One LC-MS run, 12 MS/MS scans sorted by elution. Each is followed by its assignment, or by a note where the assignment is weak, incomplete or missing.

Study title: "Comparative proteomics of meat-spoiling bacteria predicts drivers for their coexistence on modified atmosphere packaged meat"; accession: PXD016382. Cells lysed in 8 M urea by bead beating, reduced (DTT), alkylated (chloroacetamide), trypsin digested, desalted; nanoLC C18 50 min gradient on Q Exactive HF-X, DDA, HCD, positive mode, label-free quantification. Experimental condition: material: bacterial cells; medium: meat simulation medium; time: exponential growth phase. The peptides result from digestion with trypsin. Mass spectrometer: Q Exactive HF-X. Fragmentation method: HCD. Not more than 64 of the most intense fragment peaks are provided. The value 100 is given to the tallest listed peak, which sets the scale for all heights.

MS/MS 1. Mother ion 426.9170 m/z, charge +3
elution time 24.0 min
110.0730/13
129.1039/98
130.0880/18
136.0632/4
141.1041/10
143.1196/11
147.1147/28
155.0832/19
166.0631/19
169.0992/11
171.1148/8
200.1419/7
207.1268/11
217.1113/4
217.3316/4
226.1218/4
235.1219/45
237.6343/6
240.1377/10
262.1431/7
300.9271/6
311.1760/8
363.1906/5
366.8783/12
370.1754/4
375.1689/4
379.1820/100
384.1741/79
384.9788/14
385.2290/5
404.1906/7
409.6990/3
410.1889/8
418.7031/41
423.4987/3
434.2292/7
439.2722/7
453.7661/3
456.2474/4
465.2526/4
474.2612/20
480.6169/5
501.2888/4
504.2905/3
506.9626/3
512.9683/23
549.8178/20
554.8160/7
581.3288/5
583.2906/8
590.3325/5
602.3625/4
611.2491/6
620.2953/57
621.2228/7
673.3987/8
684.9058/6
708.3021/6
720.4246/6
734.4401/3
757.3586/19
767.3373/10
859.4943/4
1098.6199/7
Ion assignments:
mz,ion
147.1147,y1
734.4401,y6
453.7661,y8 2+
504.2905,y9 2+
554.8160,y10 2+
590.3325,y11 2+
171.1148,b2
474.2612,b5
129.1039,y1-H2O
130.0880,y1-NH3
581.3288,y11-H2O 2+
456.2474,b5-H2O
143.1196,a2
110.0730,immonium H
Leading candidate: VATTTAHHVTIK
Conf.: 90%

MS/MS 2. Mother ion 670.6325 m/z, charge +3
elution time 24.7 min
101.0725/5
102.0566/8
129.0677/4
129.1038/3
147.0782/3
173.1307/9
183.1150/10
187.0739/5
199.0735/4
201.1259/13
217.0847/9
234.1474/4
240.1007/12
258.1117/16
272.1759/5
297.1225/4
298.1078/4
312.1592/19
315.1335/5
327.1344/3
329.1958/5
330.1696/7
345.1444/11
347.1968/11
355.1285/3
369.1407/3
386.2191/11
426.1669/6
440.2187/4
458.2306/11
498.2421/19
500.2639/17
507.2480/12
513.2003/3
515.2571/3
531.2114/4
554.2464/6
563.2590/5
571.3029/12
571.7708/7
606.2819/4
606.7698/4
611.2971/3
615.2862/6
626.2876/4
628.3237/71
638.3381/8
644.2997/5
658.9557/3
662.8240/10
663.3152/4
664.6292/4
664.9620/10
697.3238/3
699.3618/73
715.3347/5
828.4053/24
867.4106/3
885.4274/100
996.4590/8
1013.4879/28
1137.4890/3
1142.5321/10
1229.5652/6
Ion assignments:
mz,ion
234.1474,y2
1137.4890,y10
129.1038,y1-H2O
664.6292,parent-H2O 3+
664.9620,parent-NH3 3+
101.0725,immonium Q
102.0566,immonium E
Leading candidate: NSNKYEHSDDNGQTWSK
Conf.: 60%
Other candidates: anything else, probability 40%

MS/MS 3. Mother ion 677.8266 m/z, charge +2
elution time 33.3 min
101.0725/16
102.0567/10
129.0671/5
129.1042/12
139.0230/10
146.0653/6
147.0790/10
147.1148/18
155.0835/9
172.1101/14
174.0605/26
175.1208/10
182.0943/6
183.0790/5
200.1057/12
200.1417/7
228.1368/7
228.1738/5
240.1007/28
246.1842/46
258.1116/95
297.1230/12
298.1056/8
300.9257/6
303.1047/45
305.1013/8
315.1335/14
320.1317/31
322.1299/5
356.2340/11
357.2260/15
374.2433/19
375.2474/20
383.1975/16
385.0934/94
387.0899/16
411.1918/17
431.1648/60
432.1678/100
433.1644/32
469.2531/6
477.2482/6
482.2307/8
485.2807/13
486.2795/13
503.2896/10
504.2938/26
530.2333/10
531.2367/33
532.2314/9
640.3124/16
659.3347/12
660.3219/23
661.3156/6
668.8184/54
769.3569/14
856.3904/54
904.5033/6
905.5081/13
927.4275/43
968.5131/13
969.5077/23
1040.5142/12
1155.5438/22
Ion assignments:
mz,ion
175.1208,y1
477.2482,y4
640.3124,y5
769.3569,y6
856.3904,y7
927.4275,y8
1040.5142,y9
1155.5438,y10
200.1057,b2
315.1335,b3
182.0943,b2-H2O
183.0790,b2-NH3
297.1230,b3-H2O
298.1056,b3-NH3
411.1918,b4-NH3
482.2307,b5-NH3
101.0725,a1
172.1101,a2
668.8184,parent-H2O 2+
102.0567,immonium E
Leading candidate: QADLASEYNTSR
Conf.: 99%

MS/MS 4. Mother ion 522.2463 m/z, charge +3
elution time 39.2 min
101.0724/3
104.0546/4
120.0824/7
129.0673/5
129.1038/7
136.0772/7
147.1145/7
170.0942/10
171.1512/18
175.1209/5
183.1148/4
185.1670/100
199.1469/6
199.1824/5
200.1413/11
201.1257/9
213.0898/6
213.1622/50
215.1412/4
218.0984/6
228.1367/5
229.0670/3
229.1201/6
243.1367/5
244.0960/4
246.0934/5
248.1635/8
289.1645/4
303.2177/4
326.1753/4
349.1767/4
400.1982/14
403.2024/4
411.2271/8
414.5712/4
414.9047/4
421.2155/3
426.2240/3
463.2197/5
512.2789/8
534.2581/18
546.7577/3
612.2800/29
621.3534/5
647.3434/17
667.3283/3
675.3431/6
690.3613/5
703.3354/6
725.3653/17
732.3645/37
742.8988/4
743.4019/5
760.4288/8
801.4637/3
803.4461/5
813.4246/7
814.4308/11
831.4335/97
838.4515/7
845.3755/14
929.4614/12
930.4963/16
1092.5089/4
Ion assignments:
mz,ion
175.1209,y1
289.1645,y2
426.2240,y3
703.3354,y5
1092.5089,y8
546.7577,y8 2+
246.0934,b2
229.0670,b2-NH3
845.3755,b7-NH3
218.0984,a2
101.0724,immonium Q
104.0546,immonium M
120.0824,immonium F
136.0772,immonium Y
Leading candidate: NMNINFQNYHNR
Conf.: 90%

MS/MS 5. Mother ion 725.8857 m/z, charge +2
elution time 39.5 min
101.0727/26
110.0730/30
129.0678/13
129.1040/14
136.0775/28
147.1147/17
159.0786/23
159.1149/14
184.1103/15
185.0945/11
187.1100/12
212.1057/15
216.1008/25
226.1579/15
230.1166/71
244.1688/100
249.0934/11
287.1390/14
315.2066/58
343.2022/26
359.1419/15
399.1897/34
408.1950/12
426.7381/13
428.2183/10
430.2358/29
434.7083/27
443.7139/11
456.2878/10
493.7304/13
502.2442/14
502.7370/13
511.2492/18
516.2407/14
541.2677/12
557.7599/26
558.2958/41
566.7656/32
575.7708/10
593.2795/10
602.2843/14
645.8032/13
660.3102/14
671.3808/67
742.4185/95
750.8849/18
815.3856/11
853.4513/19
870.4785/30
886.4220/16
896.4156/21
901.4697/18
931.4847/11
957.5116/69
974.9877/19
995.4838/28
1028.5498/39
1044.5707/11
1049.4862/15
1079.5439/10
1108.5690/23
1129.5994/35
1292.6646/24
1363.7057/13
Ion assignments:
mz,ion
147.1147,y1
244.1688,y2
896.4156,y8
995.4838,y9
1108.5690,y10
159.0786,b2
230.1166,b3
343.2022,b4
456.2878,b5
129.1040,y1-H2O
226.1579,y2-H2O
931.4847,y9-CH4SO
1044.5707,y10-CH4SO
212.1057,b3-H2O
Leading candidate: TGAILVDM(+15.99)TTSTPK
Conf.: 99%
Another precursor seems to contribute: AGTM(+15.99)TTVHAYTASQALQDAPK, 3+, precursor 726.70. Ions: b2 129.0678, y3 315.2066, y4 430.2358, y5 558.2958, y6 671.3808, y7 742.4185, b8 815.3856, y8 870.4785, b9 886.4220, y9 957.5116, y10 1028.5498, b10 1049.4862, y11 1129.5994, y12 1292.6646, y13 1363.7057

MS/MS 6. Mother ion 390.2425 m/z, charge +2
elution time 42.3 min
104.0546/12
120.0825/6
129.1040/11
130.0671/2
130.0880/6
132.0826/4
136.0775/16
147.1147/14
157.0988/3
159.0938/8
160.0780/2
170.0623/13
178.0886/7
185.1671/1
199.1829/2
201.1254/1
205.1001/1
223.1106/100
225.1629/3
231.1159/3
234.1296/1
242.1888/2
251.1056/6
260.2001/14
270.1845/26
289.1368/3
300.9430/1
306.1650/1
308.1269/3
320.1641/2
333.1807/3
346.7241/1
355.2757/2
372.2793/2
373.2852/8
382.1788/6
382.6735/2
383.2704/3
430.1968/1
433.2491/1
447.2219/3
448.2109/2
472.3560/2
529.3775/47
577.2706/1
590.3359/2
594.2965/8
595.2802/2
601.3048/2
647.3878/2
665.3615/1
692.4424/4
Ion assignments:
mz,ion
147.1147,y1
260.2001,y2
373.2852,y3
472.3560,y4
529.3775,y5
692.4424,y6
346.7241,y6 2+
251.1056,b2
308.1269,b3
129.1040,y1-H2O
130.0880,y1-NH3
242.1888,y2-H2O
355.2757,y3-H2O
223.1106,a2
157.0988,int(GV)
270.1845,int(GVL)
320.1641,int(YGV)
383.2704,int(GVLL)
433.2491,int(YGVL)
136.0775,immonium Y
Leading candidate: SYGVLLK
Conf.: 99%

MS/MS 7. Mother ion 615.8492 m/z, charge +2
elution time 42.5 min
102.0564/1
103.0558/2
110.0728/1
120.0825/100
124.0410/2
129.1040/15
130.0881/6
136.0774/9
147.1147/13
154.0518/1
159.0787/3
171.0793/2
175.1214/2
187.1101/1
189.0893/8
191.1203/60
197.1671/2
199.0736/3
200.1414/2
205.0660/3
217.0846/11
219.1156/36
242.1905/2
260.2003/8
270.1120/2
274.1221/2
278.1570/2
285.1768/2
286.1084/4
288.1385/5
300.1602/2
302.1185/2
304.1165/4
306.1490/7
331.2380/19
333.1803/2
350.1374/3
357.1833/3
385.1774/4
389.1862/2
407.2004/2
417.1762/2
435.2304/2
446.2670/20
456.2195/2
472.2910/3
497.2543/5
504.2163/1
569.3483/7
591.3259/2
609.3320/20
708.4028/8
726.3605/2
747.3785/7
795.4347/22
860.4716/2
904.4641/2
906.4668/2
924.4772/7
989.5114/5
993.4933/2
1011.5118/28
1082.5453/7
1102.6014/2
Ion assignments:
mz,ion
147.1147,y1
278.1570,y2
407.2004,y3
747.3785,y7
860.4716,y8
989.5114,y9
1102.6014,y10
242.1905,b2
129.1040,y1-H2O
130.0881,y1-NH3
389.1862,y3-H2O
102.0564,immonium E
Leading candidate: KIELPTAAEMK
Conf.: 90%

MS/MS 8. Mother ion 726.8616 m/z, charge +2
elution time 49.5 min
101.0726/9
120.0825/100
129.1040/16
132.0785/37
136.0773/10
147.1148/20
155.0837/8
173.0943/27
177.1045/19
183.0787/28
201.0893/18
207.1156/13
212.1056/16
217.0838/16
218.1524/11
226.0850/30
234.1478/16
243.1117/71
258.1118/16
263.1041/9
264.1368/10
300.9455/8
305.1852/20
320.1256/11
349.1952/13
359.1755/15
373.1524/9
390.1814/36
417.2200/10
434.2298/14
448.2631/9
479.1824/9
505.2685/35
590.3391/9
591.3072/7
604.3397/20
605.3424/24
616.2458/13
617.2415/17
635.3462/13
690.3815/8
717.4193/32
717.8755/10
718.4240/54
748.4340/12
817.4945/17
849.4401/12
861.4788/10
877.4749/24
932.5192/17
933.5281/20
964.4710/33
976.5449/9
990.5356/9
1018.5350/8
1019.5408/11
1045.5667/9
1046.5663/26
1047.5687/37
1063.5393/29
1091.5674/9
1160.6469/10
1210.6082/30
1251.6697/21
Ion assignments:
mz,ion
147.1148,y1
218.1524,y2
349.1952,y3
448.2631,y4
590.3391,y6
849.4401,y8
964.4710,y9
1063.5393,y10
1210.6082,y11
243.1117,b2
390.1814,b3
129.1040,y1-H2O
226.0850,b2-NH3
373.1524,b3-NH3
101.0726,immonium Q
120.0825,immonium F
Leading candidate: NQFVDMQAAVMAK
Conf.: 99%
Another precursor seems to contribute: EAGFNDVLVAEASK, 2+, precursor 725.37. Ions: b2 201.0893, y2 234.1478, b3 258.1118, y3 305.1852, y4 434.2298, y5 505.2685, y6 604.3397, y7 717.4193, y10 1045.5667

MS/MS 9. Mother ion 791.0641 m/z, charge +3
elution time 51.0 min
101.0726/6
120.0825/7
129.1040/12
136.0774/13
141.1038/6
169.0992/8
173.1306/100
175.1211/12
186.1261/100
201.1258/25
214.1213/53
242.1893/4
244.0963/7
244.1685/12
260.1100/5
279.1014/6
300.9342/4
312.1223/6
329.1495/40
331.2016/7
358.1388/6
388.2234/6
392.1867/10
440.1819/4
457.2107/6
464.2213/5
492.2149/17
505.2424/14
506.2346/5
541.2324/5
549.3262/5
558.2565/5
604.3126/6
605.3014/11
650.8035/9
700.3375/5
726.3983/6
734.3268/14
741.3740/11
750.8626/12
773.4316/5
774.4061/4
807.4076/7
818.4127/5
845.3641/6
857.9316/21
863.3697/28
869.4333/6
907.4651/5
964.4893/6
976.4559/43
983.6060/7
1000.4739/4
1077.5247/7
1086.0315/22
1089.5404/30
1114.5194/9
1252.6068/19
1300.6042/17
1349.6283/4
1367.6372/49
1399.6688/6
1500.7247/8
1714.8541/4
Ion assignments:
mz,ion
175.1211,y1
505.2424,y4
604.3126,y5
741.3740,y6
869.4333,y7
1000.4739,y8
1114.5194,y9
1300.6042,y10
650.8035,y10 2+
1399.6688,y11
700.3375,y11 2+
1500.7247,y12
750.8626,y12 2+
807.4076,y13 2+
1714.8541,y14
857.9316,y14 2+
907.4651,y15 2+
964.4893,y16 2+
1086.0315,y19 2+
201.1258,b2
558.2565,b6
1077.5247,y19-NH3 2+
541.2324,b6-NH3
173.1306,a2
214.1213,int(VGG)
244.0963,int(GGE)
358.1388,int(GGEN)
101.0726,immonium Q
Leading candidate: TVGGENVTLTVWNMQHVSQDR
Conf.: 99%

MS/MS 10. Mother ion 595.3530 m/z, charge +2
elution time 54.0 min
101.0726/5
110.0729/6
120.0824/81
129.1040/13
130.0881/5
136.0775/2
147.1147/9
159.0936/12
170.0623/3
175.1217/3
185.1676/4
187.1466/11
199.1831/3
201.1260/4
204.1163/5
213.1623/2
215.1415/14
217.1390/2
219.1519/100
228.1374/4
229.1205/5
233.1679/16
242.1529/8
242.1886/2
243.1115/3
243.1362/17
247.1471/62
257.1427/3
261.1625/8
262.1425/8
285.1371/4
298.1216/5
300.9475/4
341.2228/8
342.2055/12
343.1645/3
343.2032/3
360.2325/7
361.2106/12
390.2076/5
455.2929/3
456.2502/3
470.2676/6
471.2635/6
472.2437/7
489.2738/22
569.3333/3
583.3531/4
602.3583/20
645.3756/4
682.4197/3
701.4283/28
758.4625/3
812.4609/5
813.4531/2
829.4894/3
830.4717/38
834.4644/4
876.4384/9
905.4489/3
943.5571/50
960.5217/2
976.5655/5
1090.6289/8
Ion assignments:
mz,ion
147.1147,y1
262.1425,y2
361.2106,y3
602.3583,y5
830.4717,y7
943.5571,y8
1090.6289,y9
247.1471,b2
360.2325,b3
489.2738,b4
701.4283,b6
829.4894,b7
129.1040,y1-H2O
130.0881,y1-NH3
343.2032,y3-H2O
472.2437,y4-NH3
471.2635,b4-H2O
812.4609,b7-NH3
219.1519,a2
185.1676,int(VI-CO)
201.1260,int(EV-CO)
213.1623,int(VI)
215.1415,int(LE-CO)
228.1374,int(QV)
229.1205,int(EV)
233.1679,int(FL-CO)
242.1529,int(IQ)
243.1362,int(LE)
261.1625,int(FL)
341.2228,int(VIQ)
342.2055,int(LEV)
343.1645,int(QVD)
390.2076,int(FLE)
455.2929,int(LEVI)
456.2502,int(IQVD)
470.2676,int(EVIQ)
101.0726,immonium Q
120.0824,immonium F
Leading candidate: VFLEVIQVDK
Conf.: 99%

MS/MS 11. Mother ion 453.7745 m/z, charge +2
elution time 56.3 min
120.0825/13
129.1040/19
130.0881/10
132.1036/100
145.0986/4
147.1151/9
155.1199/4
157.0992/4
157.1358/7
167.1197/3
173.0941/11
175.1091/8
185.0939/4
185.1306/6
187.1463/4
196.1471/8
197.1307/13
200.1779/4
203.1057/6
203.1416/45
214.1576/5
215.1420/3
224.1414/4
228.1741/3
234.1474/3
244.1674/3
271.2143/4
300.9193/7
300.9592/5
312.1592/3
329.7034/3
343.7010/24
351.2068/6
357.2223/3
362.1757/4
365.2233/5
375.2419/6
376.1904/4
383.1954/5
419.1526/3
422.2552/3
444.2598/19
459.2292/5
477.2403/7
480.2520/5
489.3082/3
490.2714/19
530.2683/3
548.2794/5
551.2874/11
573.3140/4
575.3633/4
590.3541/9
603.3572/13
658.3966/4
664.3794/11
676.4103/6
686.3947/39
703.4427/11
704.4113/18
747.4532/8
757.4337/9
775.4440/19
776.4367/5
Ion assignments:
mz,ion
132.1036,y1
203.1416,y2
228.1741,b2
375.2419,b3
490.2714,b4
603.3572,b5
704.4113,b6
775.4440,b7
185.1306,y2-H2O
686.3947,b6-H2O
343.7010,b6-H2O 2+
757.4337,b7-H2O
200.1779,a2
575.3633,a5
676.4103,a6
747.4532,a7
145.0986,int(TA-CO)
173.0941,int(TA)
187.1463,int(LT-CO)
197.1307,int(LT-H2O)
215.1420,int(LT)
362.1757,int(VFD)
376.1904,int(FDL)
477.2403,int(FDLT)
120.0825,immonium F
Leading candidate: KVFDLTAL
Conf.: 99%

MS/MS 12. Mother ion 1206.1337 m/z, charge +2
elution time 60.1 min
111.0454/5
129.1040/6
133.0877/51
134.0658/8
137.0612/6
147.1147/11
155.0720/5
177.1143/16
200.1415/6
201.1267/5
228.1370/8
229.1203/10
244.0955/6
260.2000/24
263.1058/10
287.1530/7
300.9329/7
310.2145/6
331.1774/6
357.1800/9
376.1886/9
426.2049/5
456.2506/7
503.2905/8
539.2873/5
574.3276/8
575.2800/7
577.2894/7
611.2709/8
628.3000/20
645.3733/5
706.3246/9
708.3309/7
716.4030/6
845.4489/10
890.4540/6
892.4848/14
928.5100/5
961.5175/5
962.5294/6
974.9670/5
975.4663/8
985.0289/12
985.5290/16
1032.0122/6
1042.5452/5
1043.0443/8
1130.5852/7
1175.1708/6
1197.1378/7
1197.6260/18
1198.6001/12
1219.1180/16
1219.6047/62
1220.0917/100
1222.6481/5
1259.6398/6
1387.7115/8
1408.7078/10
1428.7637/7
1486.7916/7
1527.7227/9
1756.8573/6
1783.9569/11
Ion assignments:
mz,ion
147.1147,y1
260.2000,y2
503.2905,y4
574.3276,y5
645.3733,y6
716.4030,y7
845.4489,y8
1130.5852,y11
1259.6398,y12
1387.7115,y13
1486.7916,y14
1783.9569,y17
892.4848,y17 2+
985.0289,y19 2+
1042.5452,y20 2+
229.1203,b2
628.3000,b6
129.1040,y1-H2O
611.2709,b6-NH3
708.3309,b7-NH3
201.1267,a2
1197.1378,parent-H2O 2+
1197.6260,parent-NH3 2+
357.1800,int(NEL)
985.5290,y19 2+ M+1
1043.0443,y20 2+ M+1
Leading candidate: DLVDNAPSIVKEGLDEAAANELK
Conf.: 99%